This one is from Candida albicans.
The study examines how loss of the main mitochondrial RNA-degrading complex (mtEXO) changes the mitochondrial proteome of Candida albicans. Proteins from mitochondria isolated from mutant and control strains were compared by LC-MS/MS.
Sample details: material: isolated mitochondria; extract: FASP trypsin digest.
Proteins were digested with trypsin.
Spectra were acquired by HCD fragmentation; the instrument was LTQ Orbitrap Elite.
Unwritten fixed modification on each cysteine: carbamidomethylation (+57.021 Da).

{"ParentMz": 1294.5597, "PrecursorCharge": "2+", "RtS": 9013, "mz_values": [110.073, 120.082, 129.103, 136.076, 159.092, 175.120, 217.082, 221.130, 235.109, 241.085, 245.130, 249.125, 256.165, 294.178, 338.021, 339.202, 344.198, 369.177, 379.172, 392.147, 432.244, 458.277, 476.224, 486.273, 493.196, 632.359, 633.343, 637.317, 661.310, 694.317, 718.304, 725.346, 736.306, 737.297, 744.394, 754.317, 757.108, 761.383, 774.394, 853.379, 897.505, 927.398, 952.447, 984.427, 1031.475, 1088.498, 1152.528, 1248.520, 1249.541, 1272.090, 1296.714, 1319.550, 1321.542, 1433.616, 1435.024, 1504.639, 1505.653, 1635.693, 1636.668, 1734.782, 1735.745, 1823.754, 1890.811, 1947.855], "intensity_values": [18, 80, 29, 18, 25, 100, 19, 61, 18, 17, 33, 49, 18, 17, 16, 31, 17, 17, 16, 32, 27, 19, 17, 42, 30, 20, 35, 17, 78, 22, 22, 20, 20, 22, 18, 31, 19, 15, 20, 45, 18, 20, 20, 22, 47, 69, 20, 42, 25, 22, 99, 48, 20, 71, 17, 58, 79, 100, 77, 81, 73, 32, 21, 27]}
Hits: {"TFEDFGGVVMANACGPCIGQWDR at M+1": "favoured", "TFEDFGGVVMAN[Deamidated]ACGPCIGQWDR": "outside chance"}
The 1 Da shift has two readings: isotope or deamidation.
Observed mass: 2587.105 Da (M+1 peak)
Peaks accounted for (top candidate): 120.08 -> immonium F, 159.09 -> immonium W, 175.12 -> y(1), 221.13 -> a(2), 249.13 -> b(2), 256.17 -> GVV internal, 392.15 -> FED internal, 476.22 -> y(3), 493.20 -> b(4), 661.31 -> y(5), 736.31 -> b(7)-H2O, 754.32 -> b(7), 774.39 -> y(6), 853.38 -> b(8), 952.45 -> b(9), 1031.48 -> y(8), 1088.50 -> y(9), 1248.52 -> y(10), 1433.62 -> y(12), 1504.64 -> y(13), 1505.65 -> y(13) iso1, 1635.69 -> y(14), 1636.67 -> b(16)-NH3, 1734.78 -> y(15), 1947.86 -> y(18)